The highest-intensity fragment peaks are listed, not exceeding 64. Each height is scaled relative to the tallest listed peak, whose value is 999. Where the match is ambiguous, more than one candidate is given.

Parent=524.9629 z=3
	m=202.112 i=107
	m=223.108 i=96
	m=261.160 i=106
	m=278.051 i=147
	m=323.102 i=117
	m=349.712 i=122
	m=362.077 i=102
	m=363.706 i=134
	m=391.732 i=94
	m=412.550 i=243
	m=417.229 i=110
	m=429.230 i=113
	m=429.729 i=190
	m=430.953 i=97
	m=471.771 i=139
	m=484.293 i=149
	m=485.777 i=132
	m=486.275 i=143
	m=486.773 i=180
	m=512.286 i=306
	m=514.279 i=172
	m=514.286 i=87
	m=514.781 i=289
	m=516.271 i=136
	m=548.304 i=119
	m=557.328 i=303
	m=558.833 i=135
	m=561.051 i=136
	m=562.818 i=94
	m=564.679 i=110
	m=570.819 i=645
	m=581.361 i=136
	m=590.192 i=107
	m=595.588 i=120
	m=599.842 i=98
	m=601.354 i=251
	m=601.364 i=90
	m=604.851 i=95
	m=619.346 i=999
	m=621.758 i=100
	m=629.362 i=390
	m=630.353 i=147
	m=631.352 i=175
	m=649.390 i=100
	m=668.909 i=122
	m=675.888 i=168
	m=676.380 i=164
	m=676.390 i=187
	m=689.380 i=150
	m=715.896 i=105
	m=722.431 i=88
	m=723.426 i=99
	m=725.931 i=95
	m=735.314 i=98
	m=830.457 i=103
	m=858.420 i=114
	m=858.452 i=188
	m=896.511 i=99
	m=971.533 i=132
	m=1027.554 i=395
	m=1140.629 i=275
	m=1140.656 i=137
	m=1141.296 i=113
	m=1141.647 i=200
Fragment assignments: [(223.108, "y2"), (516.271, "b5"), (629.362, "b6"), (363.706, "b7++"), (429.230, "b8++"), (485.777, "b9++"), (1027.554, "b10"), (514.279, "b10++"), (1140.629, "b11"), (570.819, "b11++"), (619.346, "b12++"), (675.888, "b13++"), (601.354, "a6"), (486.275, "b9++ M+1"), (676.390, "b13++ M+1")]
ID: AIHHGIPMIGIPLFG (prob. 99%)
Mods: none
Molecular formula: C75H117N19O16S
Explained intensity: 39%
Stretches of unproven order: A1-G5, F14-G15

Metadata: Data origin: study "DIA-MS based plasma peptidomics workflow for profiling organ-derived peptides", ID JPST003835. The sample is from Mus musculus. Recorded for this sample: material: liver; extract: endogenous peptide extract. A protease was not used on the sample before the peptides were measured. For these measurements the instrument was timsTOF HT.